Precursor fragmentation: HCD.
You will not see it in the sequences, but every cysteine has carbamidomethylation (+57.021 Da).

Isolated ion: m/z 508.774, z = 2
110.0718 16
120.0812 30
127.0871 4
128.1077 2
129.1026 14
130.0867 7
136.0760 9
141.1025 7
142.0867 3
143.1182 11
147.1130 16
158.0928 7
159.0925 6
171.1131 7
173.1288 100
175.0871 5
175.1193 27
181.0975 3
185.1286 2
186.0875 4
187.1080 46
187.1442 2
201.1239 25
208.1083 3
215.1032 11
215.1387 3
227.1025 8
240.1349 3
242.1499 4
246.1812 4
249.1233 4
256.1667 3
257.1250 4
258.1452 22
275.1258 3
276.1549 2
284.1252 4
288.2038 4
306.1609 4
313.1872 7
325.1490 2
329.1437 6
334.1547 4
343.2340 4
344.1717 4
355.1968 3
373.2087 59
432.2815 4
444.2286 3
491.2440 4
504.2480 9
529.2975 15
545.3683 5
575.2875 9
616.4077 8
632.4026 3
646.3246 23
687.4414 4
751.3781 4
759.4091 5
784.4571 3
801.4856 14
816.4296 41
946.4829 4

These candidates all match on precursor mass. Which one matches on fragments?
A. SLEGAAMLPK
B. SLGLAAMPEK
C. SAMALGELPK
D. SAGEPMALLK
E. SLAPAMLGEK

Answer: B

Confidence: probable
Explained peaks: [(129.1026, "y1-H2O"), (130.0867, "y1-NH3"), (143.1182, "LG-CO internal"), (147.1130, "y1"), (171.1131, "LG internal"), (173.1288, "a2"), (185.1286, "LA internal"), (201.1239, "b2"), (227.1025, "PE internal"), (240.1349, "b3-H2O"), (242.1499, "GLA internal"), (256.1667, "LAA internal"), (258.1452, "b3"), (276.1549, "y2"), (313.1872, "GLAA internal"), (355.1968, "y3-H2O"), (373.2087, "y3"), (504.2480, "y4"), (575.2875, "y5"), (646.3246, "y6"), (759.4091, "y7"), (816.4296, "y8")]